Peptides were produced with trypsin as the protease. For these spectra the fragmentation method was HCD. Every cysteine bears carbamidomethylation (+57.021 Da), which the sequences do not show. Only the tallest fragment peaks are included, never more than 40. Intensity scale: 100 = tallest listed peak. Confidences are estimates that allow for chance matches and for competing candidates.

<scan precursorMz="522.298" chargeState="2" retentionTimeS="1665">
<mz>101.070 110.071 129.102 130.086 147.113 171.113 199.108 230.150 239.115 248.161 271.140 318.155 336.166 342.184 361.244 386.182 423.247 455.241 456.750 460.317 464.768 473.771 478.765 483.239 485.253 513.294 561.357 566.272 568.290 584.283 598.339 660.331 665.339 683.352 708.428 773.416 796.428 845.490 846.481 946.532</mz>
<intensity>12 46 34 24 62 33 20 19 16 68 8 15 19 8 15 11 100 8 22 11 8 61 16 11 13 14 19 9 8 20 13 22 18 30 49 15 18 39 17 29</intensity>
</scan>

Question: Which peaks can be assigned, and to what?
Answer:
- immonium H, 110.071
- y1-H2O, 129.102
- y1-NH3, 130.086
- y1, 147.113
- a2, 171.113
- b2, 199.108
- y2-H2O, 230.150
- internal TH, 239.115
- y2, 248.161
- b3-H2O, 318.155
- b3, 336.166
- b6++, 342.184
- y3, 361.244
- internal THF, 386.182
- y7++, 423.247
- a4, 455.241
- y4, 460.317
- y8-H2O++, 464.768
- y8++, 473.771
- b4, 483.239
- internal HFTV, 485.253
- parent-H2O++, 513.294
- y5, 561.357
- b5-H2O, 566.272
- b5, 584.283
- b6-H2O, 665.339
- b6, 683.352
- y6, 708.428
- b7, 796.428
- y7, 845.490
- y8, 946.532

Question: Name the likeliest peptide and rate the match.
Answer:
1. PTHFTVLTK (confidence 99%)